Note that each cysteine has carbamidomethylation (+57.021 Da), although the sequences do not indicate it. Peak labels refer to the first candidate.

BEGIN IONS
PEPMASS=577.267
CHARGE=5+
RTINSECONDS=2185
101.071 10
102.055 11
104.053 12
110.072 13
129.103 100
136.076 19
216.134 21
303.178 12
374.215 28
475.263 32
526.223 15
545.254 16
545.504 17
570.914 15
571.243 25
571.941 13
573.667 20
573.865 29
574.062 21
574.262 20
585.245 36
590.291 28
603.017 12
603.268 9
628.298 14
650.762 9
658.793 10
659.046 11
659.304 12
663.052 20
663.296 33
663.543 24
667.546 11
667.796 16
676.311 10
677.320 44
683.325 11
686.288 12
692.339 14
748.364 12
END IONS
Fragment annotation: 101.071 -> imm. Q, 102.055 -> imm. E, 104.053 -> imm. M, 110.072 -> imm. H, 136.076 -> imm. Y, 216.134 -> b(2)+, 303.178 -> y(2)+, 374.215 -> y(3)+, 475.263 -> y(4)+, 571.941 -> y(15)+++, 573.667 -> precursor-H2O^5, 573.865 -> precursor-NH3^5, 574.062 -> precursor-NH3^5 isotope, 574.262 -> precursor-NH3^5 2nd isotope, 585.245 -> b(11)++, 590.291 -> y(5)+, 628.298 -> y(11)++, 650.762 -> b(12)++, 659.304 -> y(6)-H2O+, 677.320 -> y(6)+, 686.288 -> b(13)++, 692.339 -> y(12)++, 748.364 -> y(7)+
What it could be: {"SKEASNDHANDMAQKTKDYASDTAQR": "90%"}
Modifications: none
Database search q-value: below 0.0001
Precursor neutral mass: 2881.299 Da
Order taken from the database: S1-K2, E3-D11, T16-Y19, Q25-R26

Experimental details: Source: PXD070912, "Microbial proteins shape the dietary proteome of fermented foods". Proteolysis: trypsin. Spectra were recorded on Orbitrap Exploris 480 using HCD fragmentation.